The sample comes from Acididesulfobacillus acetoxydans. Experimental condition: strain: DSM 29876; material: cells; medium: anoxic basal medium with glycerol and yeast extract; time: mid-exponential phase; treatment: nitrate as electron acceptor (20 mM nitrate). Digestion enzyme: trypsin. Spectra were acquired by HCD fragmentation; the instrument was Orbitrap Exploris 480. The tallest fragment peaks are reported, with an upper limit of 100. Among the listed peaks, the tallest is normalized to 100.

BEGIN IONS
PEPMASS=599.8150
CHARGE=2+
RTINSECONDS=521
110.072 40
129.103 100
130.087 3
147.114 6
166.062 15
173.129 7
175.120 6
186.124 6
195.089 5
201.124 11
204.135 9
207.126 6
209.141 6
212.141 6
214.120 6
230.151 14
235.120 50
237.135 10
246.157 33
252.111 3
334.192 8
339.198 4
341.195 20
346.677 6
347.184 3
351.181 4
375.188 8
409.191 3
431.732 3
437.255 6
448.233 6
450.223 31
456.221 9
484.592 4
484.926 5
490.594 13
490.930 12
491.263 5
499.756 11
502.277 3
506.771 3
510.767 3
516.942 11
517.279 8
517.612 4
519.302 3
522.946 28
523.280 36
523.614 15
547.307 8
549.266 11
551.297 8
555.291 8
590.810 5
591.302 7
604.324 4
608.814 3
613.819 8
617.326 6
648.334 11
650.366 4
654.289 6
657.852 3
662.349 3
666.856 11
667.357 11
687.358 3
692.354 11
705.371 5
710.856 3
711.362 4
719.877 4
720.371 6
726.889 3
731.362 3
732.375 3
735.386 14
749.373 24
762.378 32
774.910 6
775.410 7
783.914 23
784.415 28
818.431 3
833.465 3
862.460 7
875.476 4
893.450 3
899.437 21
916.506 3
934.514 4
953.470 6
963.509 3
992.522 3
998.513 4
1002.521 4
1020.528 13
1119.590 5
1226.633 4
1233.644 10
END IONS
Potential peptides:
* SLVHNVSTDAR - 99%
Modifications: none
Elemental formula: C49H83N17O18
Cleavages seen: 7 of 10
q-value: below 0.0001
Measured neutral mass: 1197.615 Da
Order not shown by the fragments: S1-L2, S7-D9
What each peak is:
m/z 110.072: imm(H)
m/z 173.129: a2
m/z 175.120: y1
m/z 201.124: b2
m/z 246.157: y2
m/z 351.181: int. VHN
m/z 437.255: b4
m/z 450.223: y8++
m/z 499.756: y9++
m/z 549.266: y5
m/z 551.297: b5
m/z 590.810: parent-H2O++
m/z 591.302: parent-NH3++
m/z 648.334: y6
m/z 650.366: b6
m/z 720.371: b7-NH3
m/z 762.378: y7
m/z 899.437: y8
m/z 953.470: b9
m/z 998.513: y9
Another precursor seems to contribute: TKPHVNVGTIGHVDHGK, 3+, precursor 599.33. Ions: y1 147.114, y2 204.135, b2 230.151, y3 341.195, y4 456.221, y5 555.291, y6 692.354, y7 749.373, b8 833.465, y8 862.460, b9 934.514, y9 963.509, y10 1020.528, y11 1119.590, y12 1233.644